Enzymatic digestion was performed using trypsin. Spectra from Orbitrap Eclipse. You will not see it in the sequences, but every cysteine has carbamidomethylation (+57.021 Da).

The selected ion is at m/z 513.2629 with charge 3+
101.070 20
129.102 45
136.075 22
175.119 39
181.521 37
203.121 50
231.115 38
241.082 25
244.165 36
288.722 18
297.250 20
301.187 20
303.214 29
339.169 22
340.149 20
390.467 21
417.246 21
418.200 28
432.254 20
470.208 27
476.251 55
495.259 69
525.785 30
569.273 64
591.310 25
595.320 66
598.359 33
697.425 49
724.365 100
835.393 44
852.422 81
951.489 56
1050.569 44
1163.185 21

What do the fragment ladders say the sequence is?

The precursor ion (m/z 513.2629, charge 3+) has a neutral mass of 1536.767 Da.

Start at 19.018 (water plus a proton) and follow the y series from the C-terminus:
y1 175.119: +156.101 = R
y2 303.214: +128.095 = K
y3 432.254: +129.040 = E
y4 595.320: +163.066 = Y
y5 724.365: +129.045 = E
y6 852.422: +128.057 = Q
y7 951.489: +99.067 = V
y8 1050.569: +99.080 = V
Last y -> MH+ (whole peptide): 487.21 = residues left unassigned

So far the sequence reads <487.21>VVQEYEKR, with masses in place of the unread parts.

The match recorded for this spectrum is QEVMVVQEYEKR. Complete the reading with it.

QEVM accounts for the 487.21 gap (calc. 487.210).
Its calculated mass is 1536.761 Da, and the precursor gives 1536.767.

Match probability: 99%
Interpreted peaks: y5 724.365; y6 852.422; y4 595.320; b5-H2O 569.273; y7 951.489; y7 2+ 476.251; int. VM-CO 203.121; y6-NH3 835.393; y8 1050.569; y1 175.119; int. VM 231.115; y8 2+ 525.785; y2 303.214; y6-NH3 2+ 418.200; b4-H2O 470.208; b2-NH3 241.082; y9 2+ 591.310; imm Y 136.075; b3-H2O 339.169; a1 101.070; b3-NH3 340.149; y3 432.254